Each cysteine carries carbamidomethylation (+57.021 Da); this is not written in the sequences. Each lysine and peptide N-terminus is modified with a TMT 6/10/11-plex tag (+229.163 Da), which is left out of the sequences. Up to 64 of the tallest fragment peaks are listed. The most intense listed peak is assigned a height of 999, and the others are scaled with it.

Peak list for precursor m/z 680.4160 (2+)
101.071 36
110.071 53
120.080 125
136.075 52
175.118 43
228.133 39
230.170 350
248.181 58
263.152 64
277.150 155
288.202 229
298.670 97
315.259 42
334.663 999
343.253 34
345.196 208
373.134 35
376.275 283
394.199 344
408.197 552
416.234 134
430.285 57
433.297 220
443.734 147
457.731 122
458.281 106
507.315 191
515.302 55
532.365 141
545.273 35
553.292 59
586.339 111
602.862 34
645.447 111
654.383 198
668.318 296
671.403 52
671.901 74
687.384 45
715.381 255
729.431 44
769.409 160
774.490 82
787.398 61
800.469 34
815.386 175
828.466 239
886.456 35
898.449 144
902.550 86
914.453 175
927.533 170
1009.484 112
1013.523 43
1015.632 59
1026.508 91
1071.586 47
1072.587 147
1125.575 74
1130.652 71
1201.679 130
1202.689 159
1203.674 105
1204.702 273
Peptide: DIQELVGK - 99%
Formula: C55[13C]8H108N12[15N]2O18 | Monoisotopic mass: 1358.8175 Da | Precursor error: -0.0 ppm | Matched intensity: 30% | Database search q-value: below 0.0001 | Protein match: AIG1-type G domain-containing protein (A0ABI8AAE0) | Residues: 294-301 | Stretches of unproven order: none
Peaks accounted for: Q immonium = 101.071, whole tag = 230.170, b1 = 345.196, y1 = 376.275, a2 = 430.285, y2 = 433.297, b2 = 458.281, y3 = 532.365, b3 = 586.339, y4 = 645.447, precursor-18(2+) = 671.403, precursor-17(2+) = 671.901, a4 = 687.384, b4 = 715.381, y5 = 774.490, a5 = 800.469, b5 = 828.466, y6 = 902.550, b6 = 927.533, y7 = 1015.632

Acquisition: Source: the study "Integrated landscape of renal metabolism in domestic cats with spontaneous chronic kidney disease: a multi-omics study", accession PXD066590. Species of origin: Felis catus. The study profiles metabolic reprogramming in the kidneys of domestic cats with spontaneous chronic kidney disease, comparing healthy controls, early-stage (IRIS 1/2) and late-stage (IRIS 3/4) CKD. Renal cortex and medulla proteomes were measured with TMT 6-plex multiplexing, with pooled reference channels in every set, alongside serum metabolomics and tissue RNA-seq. The sample: material: kidney cortex. Digested with trypsin. MS instrument: Orbitrap Fusion Lumos.